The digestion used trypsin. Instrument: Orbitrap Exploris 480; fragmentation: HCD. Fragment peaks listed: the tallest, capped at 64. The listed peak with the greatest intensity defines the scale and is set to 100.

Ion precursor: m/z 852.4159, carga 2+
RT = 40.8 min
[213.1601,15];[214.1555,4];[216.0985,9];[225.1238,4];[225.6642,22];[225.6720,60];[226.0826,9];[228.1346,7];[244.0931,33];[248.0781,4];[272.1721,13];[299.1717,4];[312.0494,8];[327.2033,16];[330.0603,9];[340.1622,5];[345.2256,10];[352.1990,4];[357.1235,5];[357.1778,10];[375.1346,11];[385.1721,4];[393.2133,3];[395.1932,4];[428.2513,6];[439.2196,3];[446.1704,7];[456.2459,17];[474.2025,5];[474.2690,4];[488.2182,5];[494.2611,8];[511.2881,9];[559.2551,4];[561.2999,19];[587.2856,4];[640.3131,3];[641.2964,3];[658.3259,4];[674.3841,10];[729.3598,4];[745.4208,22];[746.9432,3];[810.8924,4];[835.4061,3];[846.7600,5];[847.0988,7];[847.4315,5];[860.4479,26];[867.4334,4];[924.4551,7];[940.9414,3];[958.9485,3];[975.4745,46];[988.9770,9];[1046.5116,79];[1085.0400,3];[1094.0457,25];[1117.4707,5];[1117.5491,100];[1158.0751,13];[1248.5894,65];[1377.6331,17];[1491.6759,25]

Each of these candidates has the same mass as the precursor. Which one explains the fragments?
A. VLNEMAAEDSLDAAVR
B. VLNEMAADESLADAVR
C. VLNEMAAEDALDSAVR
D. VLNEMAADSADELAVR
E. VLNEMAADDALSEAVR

The answer is E. b and y ions matched in the spectrum: 13 for A, 14 for B, 13 for C, 15 for D and 18 for E.

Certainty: 0.99
Marked peaks: 345.23 (y3 +AVR), 474.27 (y4 +E), 561.30 (y5 +S), 674.38 (y6 +L), 745.42 (y7 +A), 860.45 (y8 +D), 975.47 (y9 +D), 1046.51 (y10 +A), 1117.55 (y11 +A), 1248.59 (y12 +M), 1377.63 (y13 +E), 1491.68 (y14 +N), 213.16 (b2 +VL), 327.20 (b3 +N), 456.25 (b4 +E), 587.29 (b5 +M), 658.33 (b6 +A), 729.36 (b7 +A), 439.22 (b4-NH3), 640.31 (b6-H2O), 641.30 (b6-NH3), 428.25 (a4), 216.10 (int NE-CO), 226.08 (int NE-H2O), 228.13 (int LN), 244.09 (int NE), 357.12 (int NEM-H2O), 357.18 (int LNE), 375.13 (int NEM), 446.17 (int NEMA), 488.22 (int LNEM)